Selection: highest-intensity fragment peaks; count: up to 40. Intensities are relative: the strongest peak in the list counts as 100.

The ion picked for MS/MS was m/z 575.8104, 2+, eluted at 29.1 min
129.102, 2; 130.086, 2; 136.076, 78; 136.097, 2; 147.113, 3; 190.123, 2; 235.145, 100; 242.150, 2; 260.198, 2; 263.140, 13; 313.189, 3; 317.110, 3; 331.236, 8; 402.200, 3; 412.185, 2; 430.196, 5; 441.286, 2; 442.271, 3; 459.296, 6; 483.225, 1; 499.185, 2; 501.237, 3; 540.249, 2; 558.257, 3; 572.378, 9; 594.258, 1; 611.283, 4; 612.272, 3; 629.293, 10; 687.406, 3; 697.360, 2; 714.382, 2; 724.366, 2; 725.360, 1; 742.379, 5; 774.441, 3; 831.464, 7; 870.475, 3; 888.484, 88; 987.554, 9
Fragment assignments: y1 +K (147.113); y2 +L (260.198); y3 +A (331.236); y4 +Q (459.296); y5 +L (572.378); y6 +D (687.406); y7 +S (774.441); y8 +G (831.464); y9 +G (888.484); y10 +V (987.554); b2 +YV (263.140); y1-H2O (129.102); y1-NH3 (130.086); y4-H2O (441.286); y4-NH3 (442.271); y9-H2O (870.475); a2 (235.145); internal-LQ (242.150); internal-LQA (313.189); internal-GGSD (317.110); imm. Y (136.076)
Call: YVGGSDLQALK
Probability correct: 0.99
Alternative assignments: none
Elemental formula: C51H83N13O17 | Calculated monoisotopic mass: 1149.6030 Da | Bond coverage: 10 of 10 | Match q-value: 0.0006 | Cleavage: one end was not made by the enzyme

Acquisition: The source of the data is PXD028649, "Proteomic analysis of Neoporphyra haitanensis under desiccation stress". The origin of the sample is Pyropia haitanensis. Experimental condition: material: thalli; treatment: hydrated (control). The proteins had been digested by trypsin. Fragmentation was carried out by HCD, with Orbitrap Fusion Lumos as the instrument.